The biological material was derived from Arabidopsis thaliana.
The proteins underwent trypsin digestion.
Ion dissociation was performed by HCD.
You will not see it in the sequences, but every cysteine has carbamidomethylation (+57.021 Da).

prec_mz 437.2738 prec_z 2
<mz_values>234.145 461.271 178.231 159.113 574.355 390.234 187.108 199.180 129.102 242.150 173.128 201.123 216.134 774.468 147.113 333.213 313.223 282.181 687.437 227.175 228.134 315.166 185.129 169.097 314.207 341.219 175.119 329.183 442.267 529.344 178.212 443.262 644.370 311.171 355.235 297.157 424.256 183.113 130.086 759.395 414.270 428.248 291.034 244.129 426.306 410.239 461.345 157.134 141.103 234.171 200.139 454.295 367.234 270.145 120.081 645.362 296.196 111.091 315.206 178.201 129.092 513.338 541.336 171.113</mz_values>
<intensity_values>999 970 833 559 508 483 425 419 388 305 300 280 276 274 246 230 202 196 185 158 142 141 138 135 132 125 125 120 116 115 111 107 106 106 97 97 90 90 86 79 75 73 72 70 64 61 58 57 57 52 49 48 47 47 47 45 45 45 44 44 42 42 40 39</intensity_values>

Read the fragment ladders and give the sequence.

Charge 2+ and m/z 437.2738 put the neutral mass of the precursor at 872.533 Da.

The y series is read from the C-terminus and starts from water plus a proton (19.018):
y1 147.113: +128.095 = K
y2 234.145: +87.032 = S
y3 333.213: +99.068 = V
Going from the last y ion to the whole peptide (MH+): 540.33 = residues not identified by this step

The b ladder begins at 1.007 (a proton) and is read from the N-terminus:
b2 200.139: +199.132 = tentatively A + K, order unknown
b3 313.223: +113.084 = L/I
b4 426.306: +113.083 = L/I
b5 541.336: +115.030 = D
Difference between MH+ less water and the last b ion: 314.19 = tentatively K + W, order unknown

From these steps alone: [gap 199.132]LLDVSK. L stands for leucine or isoleucine, which have the same mass.

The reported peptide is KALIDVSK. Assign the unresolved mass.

- KA: calculated 199.132, observed 199.132
The whole peptide comes to 872.533 Da, against 872.533 measured.

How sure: very high
Ions assigned: 129.102 (y1-H2O) | 130.086 (y1-NH3) | 147.113 (y1) | 183.113 (b2-NH3) | 200.139 (b2) | 216.134 (y2-H2O) | 234.145 (y2) | 296.196 (b3-NH3) | 313.223 (b3) | 315.206 (y3-H2O) | 333.213 (y3) | 426.306 (b4) | 513.338 (a5) | 541.336 (b5)